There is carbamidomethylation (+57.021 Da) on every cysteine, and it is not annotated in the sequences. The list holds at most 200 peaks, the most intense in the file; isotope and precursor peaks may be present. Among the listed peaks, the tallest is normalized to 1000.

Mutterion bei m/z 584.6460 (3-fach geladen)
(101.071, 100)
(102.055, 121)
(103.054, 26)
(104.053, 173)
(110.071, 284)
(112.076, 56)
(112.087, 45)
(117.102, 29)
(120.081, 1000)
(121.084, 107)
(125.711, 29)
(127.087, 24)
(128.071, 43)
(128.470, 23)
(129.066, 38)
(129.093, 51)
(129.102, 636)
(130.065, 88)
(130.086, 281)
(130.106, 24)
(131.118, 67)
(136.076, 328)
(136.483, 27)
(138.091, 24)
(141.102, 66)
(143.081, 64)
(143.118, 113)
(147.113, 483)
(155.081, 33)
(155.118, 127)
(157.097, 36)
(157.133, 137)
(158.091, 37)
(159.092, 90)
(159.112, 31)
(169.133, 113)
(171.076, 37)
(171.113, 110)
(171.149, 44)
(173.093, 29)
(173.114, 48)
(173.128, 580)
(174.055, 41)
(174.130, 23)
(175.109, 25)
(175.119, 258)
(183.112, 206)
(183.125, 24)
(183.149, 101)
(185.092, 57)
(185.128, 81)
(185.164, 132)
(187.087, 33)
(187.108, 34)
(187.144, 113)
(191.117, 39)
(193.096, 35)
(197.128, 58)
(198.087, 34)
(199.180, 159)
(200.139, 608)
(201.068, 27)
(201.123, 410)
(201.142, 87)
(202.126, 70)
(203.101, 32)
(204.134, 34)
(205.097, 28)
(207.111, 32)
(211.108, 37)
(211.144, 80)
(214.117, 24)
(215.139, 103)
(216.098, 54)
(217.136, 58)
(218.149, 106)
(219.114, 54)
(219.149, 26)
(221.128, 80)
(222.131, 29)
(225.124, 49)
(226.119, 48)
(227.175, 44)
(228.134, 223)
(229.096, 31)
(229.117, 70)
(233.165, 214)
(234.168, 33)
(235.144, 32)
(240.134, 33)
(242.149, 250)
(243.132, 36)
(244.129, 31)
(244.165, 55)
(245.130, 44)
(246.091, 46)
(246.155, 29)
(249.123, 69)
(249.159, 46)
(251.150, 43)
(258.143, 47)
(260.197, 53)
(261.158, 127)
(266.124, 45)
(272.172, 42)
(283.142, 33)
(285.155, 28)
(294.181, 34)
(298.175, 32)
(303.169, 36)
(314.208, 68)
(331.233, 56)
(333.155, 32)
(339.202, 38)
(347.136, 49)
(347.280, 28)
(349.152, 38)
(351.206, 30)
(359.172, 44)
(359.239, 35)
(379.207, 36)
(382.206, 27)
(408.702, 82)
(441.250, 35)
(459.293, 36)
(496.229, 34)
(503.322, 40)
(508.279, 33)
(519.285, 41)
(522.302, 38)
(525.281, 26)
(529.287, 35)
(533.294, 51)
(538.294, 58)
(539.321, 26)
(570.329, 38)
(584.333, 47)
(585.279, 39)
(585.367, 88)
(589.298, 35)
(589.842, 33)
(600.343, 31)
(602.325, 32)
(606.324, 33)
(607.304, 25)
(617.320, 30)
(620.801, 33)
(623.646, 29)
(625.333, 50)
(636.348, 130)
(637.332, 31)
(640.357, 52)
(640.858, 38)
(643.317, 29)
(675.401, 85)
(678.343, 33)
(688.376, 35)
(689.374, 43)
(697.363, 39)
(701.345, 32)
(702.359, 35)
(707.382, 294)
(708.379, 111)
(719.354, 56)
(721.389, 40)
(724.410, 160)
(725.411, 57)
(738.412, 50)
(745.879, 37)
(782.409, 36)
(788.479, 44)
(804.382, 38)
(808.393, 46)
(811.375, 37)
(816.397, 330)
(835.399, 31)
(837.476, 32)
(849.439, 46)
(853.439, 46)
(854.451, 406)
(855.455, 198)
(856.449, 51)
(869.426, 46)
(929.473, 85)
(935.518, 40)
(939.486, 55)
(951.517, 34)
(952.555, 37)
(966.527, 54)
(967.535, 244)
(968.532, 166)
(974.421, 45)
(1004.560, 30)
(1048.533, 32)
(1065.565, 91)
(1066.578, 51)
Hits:
1. NLMNTLNNLHQQLAK, confident
PTMs: none; Calculated mass: 1750.9148 Da; Precursor mass error: +0.8 ppm; Intensity explained: 30%; Bond coverage: 11 of 14; Observed mass: 1750.916 Da
Fragment matches: 101.07 [immonium Q]; 104.05 [immonium M]; 110.07 [immonium H]; 129.10 [y1-H2O]; 130.09 [y1-NH3]; 130.11 [y1-H2O iso1]; 147.11 [y1]; 200.14 [a2]; 201.12 [y2-NH3]; 201.14 [a2 iso1]; 202.13 [y2-NH3 iso1]; 211.11 [b2-NH3]; 218.15 [y2]; 228.13 [b2]; 294.18 [y5++]; 314.21 [y3-NH3]; 331.23 [y3]; 347.14 [internal-MNT]; 359.17 [b3]; 379.21 [internal-LHQ]; 459.29 [y4]; 533.29 [y9++]; 570.33 [y5-NH3]; 589.84 [y10++]; 640.36 [y11++]; 640.86 [y11++ iso1]; 688.38 [y12-H2O++]; 707.38 [y6-NH3]; 708.38 [y6-NH3 iso1]; 724.41 [y6]; 725.41 [y6 iso1]; 1065.57 [y9]; 1066.58 [y9 iso1]
Likely interfering peptide: SIIFANYIAR, 2+, precursor 584.33. Ions: 175.12 [y1]; 246.16 [y2]; 359.24 [y3]; 522.30 [y4]; 636.35 [y5]; 854.45 [y7]; 967.54 [y8]

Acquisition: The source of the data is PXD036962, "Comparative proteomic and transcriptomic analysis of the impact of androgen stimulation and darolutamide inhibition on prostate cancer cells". The sample material stems from Homo sapiens. The sample: strain: VCaP; material: prostate cancer cell line. Proteins were subjected to digestion with trypsin. Acquisition: HCD on Q Exactive Plus.